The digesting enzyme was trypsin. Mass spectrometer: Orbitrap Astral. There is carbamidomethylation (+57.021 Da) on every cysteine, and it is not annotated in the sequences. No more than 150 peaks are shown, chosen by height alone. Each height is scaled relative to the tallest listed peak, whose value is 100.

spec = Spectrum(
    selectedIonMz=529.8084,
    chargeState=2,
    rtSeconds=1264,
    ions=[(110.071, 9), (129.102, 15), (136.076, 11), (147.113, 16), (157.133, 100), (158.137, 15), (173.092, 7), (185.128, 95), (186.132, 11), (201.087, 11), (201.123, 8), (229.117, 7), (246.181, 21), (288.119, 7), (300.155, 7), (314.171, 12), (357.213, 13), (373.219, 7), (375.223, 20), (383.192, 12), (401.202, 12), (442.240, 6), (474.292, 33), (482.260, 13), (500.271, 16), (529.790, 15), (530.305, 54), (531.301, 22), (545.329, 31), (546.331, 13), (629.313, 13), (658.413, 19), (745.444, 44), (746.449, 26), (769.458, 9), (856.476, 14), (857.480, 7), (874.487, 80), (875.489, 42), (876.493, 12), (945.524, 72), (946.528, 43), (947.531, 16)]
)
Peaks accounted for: 157.133 is a2, 185.128 is b2, 874.487 is y8, 945.524 is y9, 745.444 is y7, 946.528 is y9 M+1, 875.489 is y8 M+1, 474.292 is y4, 545.329 is y5, 746.449 is y7 M+1, 246.181 is y2, 375.223 is y3, 658.413 is y6, 147.113 is y1, 947.531 is y9 M+2, 158.137 is a2 M+1, 129.102 is y1-H2O, 856.476 is y8-H2O, 546.331 is y5 M+1, 357.213 is y3-H2O, 401.202 is b4, 314.171 is b3, 383.192 is b4-H2O, 876.493 is y8 M+2, 186.132 is b2 M+1, 201.087 is internal AE, 201.123 is internal SL, 300.155 is internal AVE, 857.480 is y8-H2O M+1, 173.092 is internal AE-CO, 229.117 is internal VE, 288.119 is internal AES
Candidates:
#1 IAESLAVEVK: 0.99
Modified residues: none
Molecular formula: C47H83N11O16
Theoretical neutral mass: 1057.6019 Da
Precursor error: +0.3 ppm
Cleavages seen: 9 of 9
Precursor neutral mass: 1057.602 Da